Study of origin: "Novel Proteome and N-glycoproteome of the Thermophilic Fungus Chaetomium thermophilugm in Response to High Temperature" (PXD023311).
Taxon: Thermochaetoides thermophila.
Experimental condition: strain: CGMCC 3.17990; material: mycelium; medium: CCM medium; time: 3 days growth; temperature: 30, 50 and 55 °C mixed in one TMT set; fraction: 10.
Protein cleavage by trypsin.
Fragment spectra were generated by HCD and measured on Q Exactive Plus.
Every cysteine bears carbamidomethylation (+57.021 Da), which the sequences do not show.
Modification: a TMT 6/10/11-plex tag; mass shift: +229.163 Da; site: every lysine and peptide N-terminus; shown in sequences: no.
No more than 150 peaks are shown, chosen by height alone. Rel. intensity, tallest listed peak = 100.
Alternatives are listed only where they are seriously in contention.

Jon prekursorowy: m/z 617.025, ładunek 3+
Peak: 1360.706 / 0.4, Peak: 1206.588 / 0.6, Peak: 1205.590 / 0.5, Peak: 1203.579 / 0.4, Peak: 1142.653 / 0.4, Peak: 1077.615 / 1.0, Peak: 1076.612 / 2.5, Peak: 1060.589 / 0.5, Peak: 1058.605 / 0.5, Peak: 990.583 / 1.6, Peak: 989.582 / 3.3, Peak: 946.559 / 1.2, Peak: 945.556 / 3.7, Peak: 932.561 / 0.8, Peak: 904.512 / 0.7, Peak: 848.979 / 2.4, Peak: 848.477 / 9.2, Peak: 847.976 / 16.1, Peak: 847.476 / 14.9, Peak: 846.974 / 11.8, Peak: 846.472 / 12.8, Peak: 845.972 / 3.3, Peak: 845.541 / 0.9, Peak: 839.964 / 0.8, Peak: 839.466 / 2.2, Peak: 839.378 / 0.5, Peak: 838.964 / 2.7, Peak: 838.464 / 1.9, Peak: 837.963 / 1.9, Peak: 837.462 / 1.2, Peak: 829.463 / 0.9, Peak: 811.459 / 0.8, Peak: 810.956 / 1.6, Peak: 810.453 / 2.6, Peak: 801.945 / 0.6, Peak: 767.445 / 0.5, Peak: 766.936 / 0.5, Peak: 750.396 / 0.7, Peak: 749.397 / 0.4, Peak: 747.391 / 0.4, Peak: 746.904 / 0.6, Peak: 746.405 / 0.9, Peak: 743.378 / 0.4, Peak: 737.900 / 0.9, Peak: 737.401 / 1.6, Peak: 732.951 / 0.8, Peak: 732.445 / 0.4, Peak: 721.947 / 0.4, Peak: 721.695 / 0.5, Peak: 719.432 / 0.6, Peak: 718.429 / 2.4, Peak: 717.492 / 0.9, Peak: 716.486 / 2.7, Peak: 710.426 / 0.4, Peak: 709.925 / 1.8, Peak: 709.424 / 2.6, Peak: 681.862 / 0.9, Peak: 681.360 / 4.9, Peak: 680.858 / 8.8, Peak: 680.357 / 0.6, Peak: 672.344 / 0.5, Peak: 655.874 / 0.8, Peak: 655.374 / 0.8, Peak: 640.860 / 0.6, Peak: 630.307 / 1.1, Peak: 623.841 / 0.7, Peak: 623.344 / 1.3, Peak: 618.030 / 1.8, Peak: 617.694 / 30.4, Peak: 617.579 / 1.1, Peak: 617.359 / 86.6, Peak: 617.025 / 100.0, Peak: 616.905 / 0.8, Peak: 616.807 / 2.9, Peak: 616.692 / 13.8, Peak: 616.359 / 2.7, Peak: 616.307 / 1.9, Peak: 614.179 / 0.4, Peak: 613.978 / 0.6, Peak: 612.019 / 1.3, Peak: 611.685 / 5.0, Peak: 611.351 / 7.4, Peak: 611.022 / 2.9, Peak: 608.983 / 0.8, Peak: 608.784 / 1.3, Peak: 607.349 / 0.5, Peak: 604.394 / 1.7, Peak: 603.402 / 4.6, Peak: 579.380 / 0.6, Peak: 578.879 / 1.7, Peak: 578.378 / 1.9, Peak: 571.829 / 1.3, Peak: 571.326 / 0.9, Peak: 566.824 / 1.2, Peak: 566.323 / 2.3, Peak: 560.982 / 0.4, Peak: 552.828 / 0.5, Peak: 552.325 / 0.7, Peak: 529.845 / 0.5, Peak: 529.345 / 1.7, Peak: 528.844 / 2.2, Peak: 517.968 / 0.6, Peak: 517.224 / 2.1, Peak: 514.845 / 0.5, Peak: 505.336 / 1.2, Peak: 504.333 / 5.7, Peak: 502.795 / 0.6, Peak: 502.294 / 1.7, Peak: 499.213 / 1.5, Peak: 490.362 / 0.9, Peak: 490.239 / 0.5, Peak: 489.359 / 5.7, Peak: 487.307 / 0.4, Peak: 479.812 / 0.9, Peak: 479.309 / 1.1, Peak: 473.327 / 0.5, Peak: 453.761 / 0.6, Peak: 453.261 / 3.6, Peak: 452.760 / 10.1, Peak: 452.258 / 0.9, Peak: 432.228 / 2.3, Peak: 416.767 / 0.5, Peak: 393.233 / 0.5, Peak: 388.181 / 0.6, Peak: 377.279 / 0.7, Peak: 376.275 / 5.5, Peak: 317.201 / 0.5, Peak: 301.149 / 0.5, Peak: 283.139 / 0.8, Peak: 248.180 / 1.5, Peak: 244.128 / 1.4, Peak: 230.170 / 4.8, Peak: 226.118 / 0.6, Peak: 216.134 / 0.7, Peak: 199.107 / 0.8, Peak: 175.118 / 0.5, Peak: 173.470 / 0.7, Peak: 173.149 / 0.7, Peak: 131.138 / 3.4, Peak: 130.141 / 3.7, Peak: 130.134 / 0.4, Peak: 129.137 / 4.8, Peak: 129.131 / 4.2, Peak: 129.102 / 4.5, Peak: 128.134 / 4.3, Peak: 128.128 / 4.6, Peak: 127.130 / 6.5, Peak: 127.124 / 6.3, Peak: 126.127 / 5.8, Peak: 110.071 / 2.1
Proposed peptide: SDKDVQNDIK
Probability: 99%
Mods: only the fixed ones
Calculated mass: 1848.0561 Da
Bond coverage: 9 of 9
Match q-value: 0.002
Source protein: Endoplasmic reticulum chaperone BiP (CTHT_0044200, G0S916)
Location: 115-124
Observed mass: 1848.053 Da
Interpreted peaks: 126.127 -> tag reporter, 127.124 -> tag reporter, 127.130 -> tag reporter, 128.128 -> tag reporter, 128.134 -> tag reporter, 129.131 -> tag reporter, 129.137 -> tag reporter, 130.134 -> tag reporter, 130.141 -> tag reporter, 131.138 -> tag reporter, 230.170 -> cleaved tag, 317.201 -> b1, 376.275 -> y1, 377.279 -> y1 isotope, 432.228 -> b2, 452.760 -> b4 2+, 453.261 -> b4 2+ isotope, 453.761 -> b4 2+ 2nd isotope, 489.359 -> y2, 490.362 -> y2 isotope, 502.294 -> b5 2+, 502.795 -> b5 2+ isotope, 566.323 -> b6 2+, 566.824 -> b6 2+ isotope, 611.022 -> precursor-H2O 3+, 611.351 -> precursor-NH3 3+, 611.685 -> precursor-NH3 3+ isotope, 612.019 -> precursor-NH3 3+ 2nd isotope, 617.025 -> precursor 3+, 617.359 -> precursor 3+ isotope, 617.694 -> precursor 3+ 2nd isotope, 618.030 -> precursor 3+ 3rd isotope, 623.344 -> b7 2+, 623.841 -> b7 2+ isotope, 672.344 -> b8-NH3 2+, 680.858 -> b8 2+, 681.360 -> b8 2+ isotope, 681.862 -> b8 2+ 2nd isotope, 709.424 -> y8 2+, 709.925 -> y8 2+ isotope, 710.426 -> y8 2+ 2nd isotope, 718.429 -> y4, 719.432 -> y4 isotope, 737.401 -> b9 2+, 737.900 -> b9 2+ isotope, 766.936 -> y9 2+, 767.445 -> y9 2+ isotope, 829.463 -> y5-NH3, 904.512 -> b4, 945.556 -> y6, 946.559 -> y6 isotope, 1060.589 -> y7, 1360.706 -> b8